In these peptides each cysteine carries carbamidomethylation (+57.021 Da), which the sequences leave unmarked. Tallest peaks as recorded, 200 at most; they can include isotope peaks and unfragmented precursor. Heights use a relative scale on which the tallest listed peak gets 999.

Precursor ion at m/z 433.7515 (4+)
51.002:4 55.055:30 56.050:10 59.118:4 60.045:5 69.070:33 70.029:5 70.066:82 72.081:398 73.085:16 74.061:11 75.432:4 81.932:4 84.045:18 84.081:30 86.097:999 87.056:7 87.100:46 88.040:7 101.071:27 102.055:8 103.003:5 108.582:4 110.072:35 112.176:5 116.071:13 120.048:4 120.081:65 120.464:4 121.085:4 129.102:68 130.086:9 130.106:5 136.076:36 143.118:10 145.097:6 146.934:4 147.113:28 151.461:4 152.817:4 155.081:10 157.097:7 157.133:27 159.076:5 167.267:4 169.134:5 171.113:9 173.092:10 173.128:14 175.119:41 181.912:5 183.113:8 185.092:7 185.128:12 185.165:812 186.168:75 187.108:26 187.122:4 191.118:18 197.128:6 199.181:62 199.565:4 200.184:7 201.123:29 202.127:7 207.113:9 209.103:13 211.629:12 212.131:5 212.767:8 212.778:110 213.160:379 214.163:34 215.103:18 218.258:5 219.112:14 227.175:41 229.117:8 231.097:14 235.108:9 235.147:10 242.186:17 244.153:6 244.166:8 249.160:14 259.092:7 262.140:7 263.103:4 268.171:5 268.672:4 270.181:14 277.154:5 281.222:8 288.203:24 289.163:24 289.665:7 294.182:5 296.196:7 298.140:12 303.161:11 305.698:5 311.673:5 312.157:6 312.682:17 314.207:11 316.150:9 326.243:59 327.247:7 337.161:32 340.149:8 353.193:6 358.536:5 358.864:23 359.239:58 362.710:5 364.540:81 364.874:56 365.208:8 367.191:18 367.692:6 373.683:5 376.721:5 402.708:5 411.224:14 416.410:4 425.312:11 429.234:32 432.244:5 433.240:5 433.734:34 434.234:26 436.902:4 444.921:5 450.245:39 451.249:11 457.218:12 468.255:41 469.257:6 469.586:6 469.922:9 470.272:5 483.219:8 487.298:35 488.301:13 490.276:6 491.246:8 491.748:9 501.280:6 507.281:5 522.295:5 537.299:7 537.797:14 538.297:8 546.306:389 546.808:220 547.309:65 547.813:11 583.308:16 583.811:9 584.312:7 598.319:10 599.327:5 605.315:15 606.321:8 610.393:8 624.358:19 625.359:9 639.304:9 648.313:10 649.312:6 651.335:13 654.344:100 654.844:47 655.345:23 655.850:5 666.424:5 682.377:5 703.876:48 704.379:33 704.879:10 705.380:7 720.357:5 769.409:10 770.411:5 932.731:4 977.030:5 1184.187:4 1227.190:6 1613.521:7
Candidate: VIIVTDPRVDHQAIR, near certain, 99%
Modifications: none | Theoretical neutral mass: 1730.9792 Da | Precursor error: -1.3 ppm | Explained intensity: 79% | Bonds covered: 9 of 14 | From protein: Small ribosomal subunit protein uS2 (RPS0, J9VYP1) | Organism: Cryptococcus neoformans | Residues whose order the peaks leave open: V1-I2, T5-D6, P7-D10
What each peak is: 70.066 is imm(P), 72.081 is imm(V), 73.085 is imm(V)+i, 74.061 is imm(T), 84.045 is imm(Q-17), 86.097 is imm(L/I), 87.100 is imm(L/I)+i, 88.040 is imm(D), 101.071 is imm(Q), 110.072 is imm(H), 157.133 is int AI-28, 173.128 is int VT-28, 175.119 is y1, 183.113 is int VT-18, 185.128 is int AI, 185.165 is a2, 186.168 is a2+i, 187.108 is int VD-28, 199.181 is int II-28, 200.184 is int II-28+i, 201.123 is int VT, 202.127 is int VT+i, 213.160 is b2, 214.163 is b2+i, 215.103 is int VD, 227.175 is int II, 244.153 is y4(2+), 288.203 is y2, 296.196 is int IVT-18, 298.140 is int VTD-18, 312.682 is y5(2+), 314.207 is int IVT, 316.150 is int VTD, 326.243 is b3, 327.247 is b3+i, 337.161 is int HQA, 359.239 is y3, 364.540 is y9(3+), 364.874 is y9(3+)+i, 365.208 is y9(3+)+2i, 425.312 is b4, 429.234 is int IVTD, 450.245 is int HQAI, 451.249 is int HQAI+i, 468.255 is int DPRV, 469.257 is int DPRV+i, 469.586 is y12(3+), 469.922 is y12(3+)+i, 470.272 is y4-17, 487.298 is y4, 488.301 is y4+i, 507.281 is y13(3+), 537.299 is y9-18(2+), 537.797 is y9-17(2+), 538.297 is y9-17(2+)+i, 546.306 is y9(2+), 546.808 is y9(2+)+i, 547.309 is y9(2+)+2i, 547.813 is y9(2+)+3i, 605.315 is int PRVDH, 606.321 is int PRVDH+i, 624.358 is y5, 625.359 is y5+i, 654.344 is y11(2+), 654.844 is y11(2+)+i, 655.345 is y11(2+)+2i, 655.850 is y11(2+)+3i, 703.876 is y12(2+), 704.379 is y12(2+)+i, 704.879 is y12(2+)+2i, 705.380 is y12(2+)+3i

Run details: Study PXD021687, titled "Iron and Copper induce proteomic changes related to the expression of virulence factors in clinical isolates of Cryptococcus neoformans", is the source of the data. The sample is from Cryptococcus neoformans VNI. Peptides were generated by digestion with trypsin. For these measurements the instrument was Q Exactive HF.